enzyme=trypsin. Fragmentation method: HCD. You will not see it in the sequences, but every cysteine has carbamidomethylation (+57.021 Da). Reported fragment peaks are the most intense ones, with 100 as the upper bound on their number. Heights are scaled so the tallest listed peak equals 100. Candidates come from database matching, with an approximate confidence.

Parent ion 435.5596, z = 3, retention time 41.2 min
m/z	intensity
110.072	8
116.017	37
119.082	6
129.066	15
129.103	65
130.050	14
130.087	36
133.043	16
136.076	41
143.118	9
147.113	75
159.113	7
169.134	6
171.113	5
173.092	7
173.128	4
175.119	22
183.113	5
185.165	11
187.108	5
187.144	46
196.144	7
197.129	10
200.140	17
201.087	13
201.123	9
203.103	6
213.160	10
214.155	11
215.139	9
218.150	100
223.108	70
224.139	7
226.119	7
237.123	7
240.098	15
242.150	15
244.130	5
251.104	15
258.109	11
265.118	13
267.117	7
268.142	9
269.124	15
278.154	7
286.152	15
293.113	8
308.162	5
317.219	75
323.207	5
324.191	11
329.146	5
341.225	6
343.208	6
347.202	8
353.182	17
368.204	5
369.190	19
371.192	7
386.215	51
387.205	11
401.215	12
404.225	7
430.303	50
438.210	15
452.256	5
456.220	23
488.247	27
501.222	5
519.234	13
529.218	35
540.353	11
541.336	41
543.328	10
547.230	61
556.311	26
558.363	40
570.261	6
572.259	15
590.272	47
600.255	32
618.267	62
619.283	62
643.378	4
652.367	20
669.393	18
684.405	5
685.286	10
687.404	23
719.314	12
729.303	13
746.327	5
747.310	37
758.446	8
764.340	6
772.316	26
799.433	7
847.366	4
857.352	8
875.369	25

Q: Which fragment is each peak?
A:
mz,ion
147.11,y1 +K
218.15,y2 +A
317.22,y3 +V
159.11,y3²⁺
430.30,y4 +I
558.36,y5 +Q
687.40,y6 +E
758.45,y7 +A
286.15,b2 +ER
547.23,b4 +TC
618.27,b5 +A
747.31,b6 +E
875.37,b7 +Q
129.10,y1-H2O
130.09,y1-NH3
200.14,y2-H2O
201.12,y2-NH3
541.34,y5-NH3
669.39,y6-H2O
268.14,b2-H2O
269.12,b2-NH3
369.19,b3-H2O
529.22,b4-H2O
600.26,b5-H2O
729.30,b6-H2O
857.35,b7-H2O
519.23,a4
590.27,a5
719.31,a6
143.12,VA-CO internal
171.11,VA internal
173.09,AE-CO internal
185.17,IV-CO internal
201.09,AE internal
213.16,IV internal
214.16,QI-CO internal
240.10,EQ-H2O internal
242.15,QI internal
258.11,EQ internal
329.15,AEQ internal
353.18,EQI-H2O internal
371.19,EQI internal
133.04,imm. C(cam)

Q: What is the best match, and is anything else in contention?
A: {"ERTCAEQIVAK": 0.99}

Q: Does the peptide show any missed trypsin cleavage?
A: 1 skipped, after R2.

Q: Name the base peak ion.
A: m/z 218.150: y2, the last 2 residues (AK), charge 1+.

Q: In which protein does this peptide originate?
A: Rho guanine nucleotide exchange factor 12 (ARHGEF12, Q9NZN5), residues 515 to 525.